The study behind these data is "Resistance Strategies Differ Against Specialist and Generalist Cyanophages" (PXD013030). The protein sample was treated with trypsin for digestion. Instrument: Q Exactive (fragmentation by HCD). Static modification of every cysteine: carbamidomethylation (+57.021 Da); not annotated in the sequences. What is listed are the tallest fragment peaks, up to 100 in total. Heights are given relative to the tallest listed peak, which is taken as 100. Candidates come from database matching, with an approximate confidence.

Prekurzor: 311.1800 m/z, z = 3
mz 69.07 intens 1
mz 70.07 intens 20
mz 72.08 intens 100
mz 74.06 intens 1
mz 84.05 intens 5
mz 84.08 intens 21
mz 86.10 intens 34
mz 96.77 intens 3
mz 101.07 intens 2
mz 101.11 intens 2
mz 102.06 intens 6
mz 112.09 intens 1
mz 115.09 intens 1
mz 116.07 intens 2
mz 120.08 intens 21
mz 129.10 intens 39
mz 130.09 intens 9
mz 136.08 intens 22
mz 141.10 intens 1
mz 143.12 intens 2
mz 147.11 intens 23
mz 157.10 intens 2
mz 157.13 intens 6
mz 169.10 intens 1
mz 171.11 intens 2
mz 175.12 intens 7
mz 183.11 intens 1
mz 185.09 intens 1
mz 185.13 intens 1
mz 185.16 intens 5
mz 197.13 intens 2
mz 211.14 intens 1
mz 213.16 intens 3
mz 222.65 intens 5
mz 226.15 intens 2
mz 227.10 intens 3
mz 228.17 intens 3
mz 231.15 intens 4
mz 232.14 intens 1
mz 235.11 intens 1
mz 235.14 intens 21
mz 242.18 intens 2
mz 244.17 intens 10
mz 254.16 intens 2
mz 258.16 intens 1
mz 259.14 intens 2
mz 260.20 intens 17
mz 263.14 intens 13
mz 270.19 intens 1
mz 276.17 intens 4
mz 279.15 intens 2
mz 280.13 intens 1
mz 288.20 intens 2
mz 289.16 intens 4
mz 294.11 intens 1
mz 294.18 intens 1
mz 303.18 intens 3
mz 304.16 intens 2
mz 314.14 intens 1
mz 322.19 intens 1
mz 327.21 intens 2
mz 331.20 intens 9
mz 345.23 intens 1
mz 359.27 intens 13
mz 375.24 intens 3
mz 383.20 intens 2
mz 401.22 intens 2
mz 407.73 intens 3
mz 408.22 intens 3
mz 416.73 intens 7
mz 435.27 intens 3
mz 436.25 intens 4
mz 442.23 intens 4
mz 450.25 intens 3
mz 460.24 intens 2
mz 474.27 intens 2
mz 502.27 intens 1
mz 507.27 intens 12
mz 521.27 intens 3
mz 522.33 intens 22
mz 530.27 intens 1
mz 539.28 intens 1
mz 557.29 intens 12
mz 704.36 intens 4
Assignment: VKFPESPK
Confidence in the match: 99%
Modifications: none | Monoisotopic mass: 930.5175 Da | Explained intensity: 57% | Bonds covered: 7 of 7 | Residues whose order the peaks leave open: none
Ion assignments:
- 72.08: immonium V
- 129.10: y1-H2O
- 147.11: y1
- 84.08: immonium K-NH3
- 120.08: immonium F
- 70.07: immonium P
- 557.29: y5
- 244.17: y2
- 331.20: y3
- 130.09: y1-NH3
- 416.73: y7++
- 102.06: immonium E
- 84.05: immonium E-H2O
- 442.23: y4-H2O
- 276.17: KF internal
- 704.36: y6
- 408.22: y7-NH3++
- 228.17: b2
- 407.73: y7-H2O++
- 227.10: PE internal
- 375.24: b3
- 279.15: y5++
- 101.11: immonium K
- 226.15: y2-H2O
- 157.10: y3-H2O++
- 460.24: y4
- 211.14: b2-NH3
- 502.27: KFPE internal
- 314.14: PES internal
- 539.28: y5-H2O
- 74.06: y1++
- 185.09: SP internal